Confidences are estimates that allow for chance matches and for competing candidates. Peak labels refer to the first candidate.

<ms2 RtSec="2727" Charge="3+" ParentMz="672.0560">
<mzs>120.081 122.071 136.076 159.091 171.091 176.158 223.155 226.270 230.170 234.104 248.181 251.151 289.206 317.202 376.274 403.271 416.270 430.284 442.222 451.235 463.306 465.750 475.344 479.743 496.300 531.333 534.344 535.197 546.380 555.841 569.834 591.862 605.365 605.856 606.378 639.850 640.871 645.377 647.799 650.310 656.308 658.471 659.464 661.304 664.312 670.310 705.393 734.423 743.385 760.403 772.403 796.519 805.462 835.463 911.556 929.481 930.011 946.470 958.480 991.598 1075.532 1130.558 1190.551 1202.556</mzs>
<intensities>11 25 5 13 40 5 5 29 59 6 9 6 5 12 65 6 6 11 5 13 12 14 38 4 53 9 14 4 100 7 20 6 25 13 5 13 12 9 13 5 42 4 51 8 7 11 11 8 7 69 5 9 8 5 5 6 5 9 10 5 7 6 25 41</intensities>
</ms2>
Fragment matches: y1 = 376.274; y2 = 463.306; y3 = 534.344; y5 = 734.423; y6 = 805.462; b3++ = 403.271; b5 = 991.598; b5++ = 496.300; b6++ = 569.834; b8++ = 640.871; b9++ = 705.393; y2-H2O++ = 223.155; imm F = 120.081; intact tag = 230.170
Sequences that fit: {"[TMT6plex]-K[TMT6plex]FAADFAAEAASK[TMT6plex]": "near certain, 99%"}
PTMs: a TMT 6/10/11-plex tag on the N-terminus, a TMT 6/10/11-plex tag on K1 and a TMT 6/10/11-plex tag on K13
Formula: C84[13C]12H151N18[15N]3O25
Theoretical neutral mass: 2013.1504 Da
Error: -2.1 ppm
Share of listed intensity explained: 27%
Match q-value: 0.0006
Protein: Ubiquitin-associated and SH3 domain-containing protein B (UBASH3B, Q8TF42)
Taxon: Homo sapiens
Residues the ladder does not order: K1-A3, A4-D5

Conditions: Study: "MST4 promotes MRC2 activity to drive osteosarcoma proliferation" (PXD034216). Organism: Homo sapiens. Sample details: strain: SaOS-2; material: osteosarcoma cells; tmt mix: MST4 overexpression and empty vector control, three replicates each. The protease here was trypsin. Instrument = Orbitrap Fusion; fragmentation = HCD.